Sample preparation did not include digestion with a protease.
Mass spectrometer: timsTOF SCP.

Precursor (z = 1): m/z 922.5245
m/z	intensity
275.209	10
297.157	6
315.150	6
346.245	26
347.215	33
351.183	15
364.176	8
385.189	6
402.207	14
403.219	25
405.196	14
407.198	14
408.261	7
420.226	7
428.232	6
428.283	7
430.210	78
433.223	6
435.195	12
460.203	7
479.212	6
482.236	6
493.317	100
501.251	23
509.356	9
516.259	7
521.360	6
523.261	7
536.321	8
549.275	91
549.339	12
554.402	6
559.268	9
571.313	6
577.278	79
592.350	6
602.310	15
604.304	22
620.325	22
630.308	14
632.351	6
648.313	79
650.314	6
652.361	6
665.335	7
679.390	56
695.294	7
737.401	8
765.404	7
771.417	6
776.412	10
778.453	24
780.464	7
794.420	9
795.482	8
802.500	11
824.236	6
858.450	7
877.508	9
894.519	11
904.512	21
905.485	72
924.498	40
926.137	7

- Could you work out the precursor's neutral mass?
  921.517 Da, where the mass equals 1 times (m/z − 1.00728).

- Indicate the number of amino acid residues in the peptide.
  A total of 8 residues.

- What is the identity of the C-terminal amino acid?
  K, lysine.

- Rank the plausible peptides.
  SGVWFAKK
Match confidence: almost certain

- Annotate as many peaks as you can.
  493.317 y4 | 549.275 a5 | 577.278 b5 | 648.313 b6 | 430.210 b4 | 905.485 p-NH3 | 679.390 y5 | 346.245 y3 | 778.453 y6 | 620.325 a6 | 904.512 p-H2O | 405.196 internal WFA | 630.308 b6-H2O | 275.209 y2 | 776.412 b7 | 559.268 b5-H2O | 433.223 internal VWF

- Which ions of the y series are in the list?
  y2, y3, y4, y5 and y6.

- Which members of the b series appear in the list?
  b4, b5, b6 and b7.

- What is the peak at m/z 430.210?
  m/z 430.210 corresponds to b4, i.e. the first 4 residues (SGVW), charge 1+.

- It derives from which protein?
  Carboxypeptidase A1 (CPA1, P15085), residues 188 to 195.